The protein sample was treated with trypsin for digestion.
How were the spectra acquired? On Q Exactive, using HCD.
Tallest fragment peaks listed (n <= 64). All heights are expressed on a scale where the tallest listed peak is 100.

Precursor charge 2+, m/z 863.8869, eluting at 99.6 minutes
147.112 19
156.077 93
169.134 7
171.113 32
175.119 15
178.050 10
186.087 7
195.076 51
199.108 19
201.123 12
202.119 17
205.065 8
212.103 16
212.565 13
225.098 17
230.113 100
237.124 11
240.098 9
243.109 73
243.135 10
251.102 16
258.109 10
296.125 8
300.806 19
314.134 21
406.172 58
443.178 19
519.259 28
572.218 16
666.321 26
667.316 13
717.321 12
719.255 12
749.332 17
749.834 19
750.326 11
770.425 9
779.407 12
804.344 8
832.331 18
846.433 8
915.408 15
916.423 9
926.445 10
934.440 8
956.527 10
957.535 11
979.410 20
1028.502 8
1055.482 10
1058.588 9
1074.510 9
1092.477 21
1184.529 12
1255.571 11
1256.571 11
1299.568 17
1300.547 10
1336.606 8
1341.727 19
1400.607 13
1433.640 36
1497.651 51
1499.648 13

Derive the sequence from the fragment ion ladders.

Precursor: m/z 863.8869; charge: 2+; neutral mass: 1725.759 Da.

y ladder, read from the C-terminal end, beginning with water plus a proton (19.018):
y1 156.077: +137.059 = H
y2 243.109: +87.032 = S
y3 406.172: +163.063 = Y
y4 519.259: +113.087 = L/I
y5 666.321: +147.062 = F
y6 779.407: +113.086 = L/I
y7 926.445: +147.038 = M(+15.99)
y8 1055.482: +129.037 = E
y9 1184.529: +129.047 = E
y10 1299.568: +115.039 = D
y11 1400.607: +101.039 = T
y12 1497.651: +97.044 = P
Between the last y ion and the whole peptide (MH+): 229.12 = perhaps Q + T (order unknown)

The steps fix (229.12 Da)PTDEEM[Oxidation]LFLYSH, where a mass stands for residues that they leave open. Mass does not tell L from I, so L stands for either.

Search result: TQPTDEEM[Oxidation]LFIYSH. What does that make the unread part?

229.12 = TQ (calculated 229.106)
Peptide mass: 1725.756 Da (calculated).

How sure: very strong, 99%
Matched peaks:
y1	156.077
internal-PT-CO	171.113
internal-PT	199.108
a2	202.119
b2-H2O	212.103
y2-H2O	225.098
b2	230.113
y2	243.109
internal-YS	251.102
internal-PTD-H2O	296.125
internal-PTD	314.134
y3	406.172
internal-PTDE	443.178
y4	519.259
internal-PTDEE	572.218
y5	666.321
internal-PTDEEM[Oxidation]	719.255
y12++	749.332
y12++ iso1	749.834
y6	779.407
y7	926.445
y8	1055.482
y9	1184.529
y10	1299.568
y11-CH4SO	1336.606
y11	1400.607
y12	1497.651